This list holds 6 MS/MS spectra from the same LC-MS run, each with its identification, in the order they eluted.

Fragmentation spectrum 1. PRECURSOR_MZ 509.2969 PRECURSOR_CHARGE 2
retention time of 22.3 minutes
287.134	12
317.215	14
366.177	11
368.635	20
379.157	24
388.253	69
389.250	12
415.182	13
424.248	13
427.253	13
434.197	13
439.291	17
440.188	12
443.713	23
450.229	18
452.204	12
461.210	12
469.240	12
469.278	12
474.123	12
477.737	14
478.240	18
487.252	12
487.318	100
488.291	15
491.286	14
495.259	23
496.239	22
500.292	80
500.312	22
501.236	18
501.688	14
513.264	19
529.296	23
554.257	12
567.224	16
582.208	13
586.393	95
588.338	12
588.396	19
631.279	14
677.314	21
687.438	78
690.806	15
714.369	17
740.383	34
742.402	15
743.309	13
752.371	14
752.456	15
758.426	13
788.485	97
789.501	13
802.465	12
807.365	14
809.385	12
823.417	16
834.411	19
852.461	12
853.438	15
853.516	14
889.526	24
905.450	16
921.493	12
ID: QTTTVVAGIK (firm)
Ions assigned:
487.318,y5
788.485,y8
586.393,y6
500.292,p-H2O++
687.438,y7
388.253,y4
740.383,b8-H2O
889.526,y9
513.264,b5-H2O
317.215,y3
415.182,b4-NH3

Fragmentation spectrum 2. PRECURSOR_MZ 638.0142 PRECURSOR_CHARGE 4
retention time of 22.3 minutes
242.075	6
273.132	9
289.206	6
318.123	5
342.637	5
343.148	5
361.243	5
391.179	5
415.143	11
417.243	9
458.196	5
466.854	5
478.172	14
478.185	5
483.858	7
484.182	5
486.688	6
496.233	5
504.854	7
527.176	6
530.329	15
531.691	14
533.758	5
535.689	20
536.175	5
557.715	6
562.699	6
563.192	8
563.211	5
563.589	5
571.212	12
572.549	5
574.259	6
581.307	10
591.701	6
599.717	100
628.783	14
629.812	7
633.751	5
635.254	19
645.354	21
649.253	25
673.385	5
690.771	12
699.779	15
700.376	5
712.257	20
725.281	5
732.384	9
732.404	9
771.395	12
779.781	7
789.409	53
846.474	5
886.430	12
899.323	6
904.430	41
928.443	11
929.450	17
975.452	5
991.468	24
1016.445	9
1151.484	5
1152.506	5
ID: HYC(+57.02)NHNEDAGVTC(+57.02)SDGSDLELR (firm)
Ions assigned:
599.717,b10++
789.409,y7
904.430,y8
649.253,b11++
991.468,y9
645.354,y5
535.689,b8++
712.257,b5
530.329,y4
699.779,b12++
478.172,b7++
690.771,b12-H2O++
886.430,y8-H2O
571.212,b9++
771.395,y7-H2O
273.132,a2
417.243,y3
732.384,y6
779.781,b13++
562.699,b9-NH3++
527.176,b8-NH3++
466.854,b12+++
1151.484,y10
633.751,p-NH3++++
496.233,y9++

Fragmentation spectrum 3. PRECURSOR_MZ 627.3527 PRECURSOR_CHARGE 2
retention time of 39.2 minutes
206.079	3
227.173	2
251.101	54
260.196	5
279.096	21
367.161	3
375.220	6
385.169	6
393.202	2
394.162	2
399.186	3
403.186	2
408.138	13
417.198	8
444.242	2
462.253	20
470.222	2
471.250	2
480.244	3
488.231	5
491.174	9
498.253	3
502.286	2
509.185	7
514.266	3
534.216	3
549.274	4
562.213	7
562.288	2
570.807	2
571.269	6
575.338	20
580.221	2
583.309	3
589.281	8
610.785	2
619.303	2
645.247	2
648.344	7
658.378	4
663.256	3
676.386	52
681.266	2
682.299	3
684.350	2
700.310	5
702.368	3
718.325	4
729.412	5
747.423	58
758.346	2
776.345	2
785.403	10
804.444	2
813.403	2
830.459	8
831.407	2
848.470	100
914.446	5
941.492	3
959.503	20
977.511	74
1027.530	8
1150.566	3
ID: IILEHVSTWR (good)
Ions assigned:
462.253,y3
785.403,y6
1027.530,y8
648.344,y5
914.446,y7
549.274,y4
514.266,y8++
393.202,y6++
227.173,b2
570.807,y9++
444.242,y3-H2O
562.288,y9-NH3++
Likely also present: DYETATLSDIK/2 at m/z 628.30, with y2 260.196, b2 279.096, y3 375.220, b3 408.138, b4 509.185, y5 575.338, b5 580.221, y6 676.386, b6 681.266, y7 747.423, y8 848.470, y9 977.511

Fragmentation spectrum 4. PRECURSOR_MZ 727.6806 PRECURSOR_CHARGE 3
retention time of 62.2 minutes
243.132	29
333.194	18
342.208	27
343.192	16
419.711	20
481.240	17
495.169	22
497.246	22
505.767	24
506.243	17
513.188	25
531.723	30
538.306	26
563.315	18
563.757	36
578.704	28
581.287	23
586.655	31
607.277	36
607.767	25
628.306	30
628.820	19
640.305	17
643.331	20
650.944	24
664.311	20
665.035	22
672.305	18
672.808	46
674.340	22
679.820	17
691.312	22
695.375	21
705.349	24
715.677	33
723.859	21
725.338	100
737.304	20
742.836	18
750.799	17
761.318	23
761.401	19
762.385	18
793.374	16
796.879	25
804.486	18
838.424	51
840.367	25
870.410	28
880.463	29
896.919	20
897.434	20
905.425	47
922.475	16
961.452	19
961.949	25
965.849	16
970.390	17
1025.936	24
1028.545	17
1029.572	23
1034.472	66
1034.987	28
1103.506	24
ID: IEENTGHTFNSLLC(+57.02)NLYR (good)
Ions assigned:
725.338,y5
1034.472,y17++
838.424,y6
905.425,y15++
243.132,b2
961.949,y16-NH3++ iso1
419.711,y6++
896.919,y15-NH3++
961.452,y16-NH3++
672.305,b12++

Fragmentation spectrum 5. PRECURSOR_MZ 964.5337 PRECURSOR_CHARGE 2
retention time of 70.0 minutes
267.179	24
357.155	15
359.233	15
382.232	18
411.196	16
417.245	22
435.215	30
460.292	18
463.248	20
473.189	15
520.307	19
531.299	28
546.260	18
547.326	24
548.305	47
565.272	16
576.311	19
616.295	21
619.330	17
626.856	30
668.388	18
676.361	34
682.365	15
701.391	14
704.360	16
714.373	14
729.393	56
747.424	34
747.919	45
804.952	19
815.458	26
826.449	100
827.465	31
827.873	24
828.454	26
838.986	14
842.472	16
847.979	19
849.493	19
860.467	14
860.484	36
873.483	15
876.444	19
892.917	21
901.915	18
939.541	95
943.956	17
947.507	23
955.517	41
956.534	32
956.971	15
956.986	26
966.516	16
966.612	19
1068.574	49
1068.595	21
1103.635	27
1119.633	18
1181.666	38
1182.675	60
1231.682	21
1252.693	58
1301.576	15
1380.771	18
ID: FSSLLQALEIQHTTALR (firm)
Ions assigned:
826.449,y7
939.541,y8
1252.693,y11
729.393,b7-H2O
1068.574,y9
548.305,b5
955.517,p-H2O++
1181.666,y10
860.484,b8
676.361,b6
747.424,y13++
626.856,y11++
520.307,a5
1380.771,y12
460.292,y4
842.472,b8-H2O
411.196,internal-HTTA
682.365,y12-NH3++
359.233,y3
838.986,y15-NH3++

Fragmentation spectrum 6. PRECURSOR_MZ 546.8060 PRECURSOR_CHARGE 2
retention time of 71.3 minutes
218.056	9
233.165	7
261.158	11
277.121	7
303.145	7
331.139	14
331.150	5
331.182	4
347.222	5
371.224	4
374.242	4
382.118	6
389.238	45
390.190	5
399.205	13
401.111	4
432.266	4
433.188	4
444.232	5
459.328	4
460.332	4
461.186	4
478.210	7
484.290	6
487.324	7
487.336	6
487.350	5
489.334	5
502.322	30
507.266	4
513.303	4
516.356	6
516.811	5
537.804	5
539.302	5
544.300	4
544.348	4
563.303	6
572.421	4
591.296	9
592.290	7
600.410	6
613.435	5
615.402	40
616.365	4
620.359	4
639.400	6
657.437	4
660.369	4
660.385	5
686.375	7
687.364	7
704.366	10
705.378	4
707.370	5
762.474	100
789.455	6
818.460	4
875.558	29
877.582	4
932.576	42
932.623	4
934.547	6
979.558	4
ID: C(+57.02)GIFLILEK (firm)
Ions assigned:
762.474,y6
389.238,y3
932.576,y8
615.402,y5
502.322,y4
875.558,y7
331.139,b3
261.158,internal-IF
704.366,b6
218.056,b2
591.296,b5
478.210,b4
686.375,b6-H2O
303.145,a3
233.165,internal-IF-CO
487.324,internal-IFLI
537.804,p-H2O++
371.224,y3-H2O
374.242,internal-IFL

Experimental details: Source species: Homo sapiens. Proteomic and phosphoproteomic profiling of esophagogastric junction adenocarcinoma tumors and paired normal adjacent tissues from patients. The design supports tumor versus normal adjacent tissue comparisons and comparison of proteomic subtypes among tumors. Sample details: material: esophagogastric junction tissue. The protease used was trypsin. Instrument = autoflex.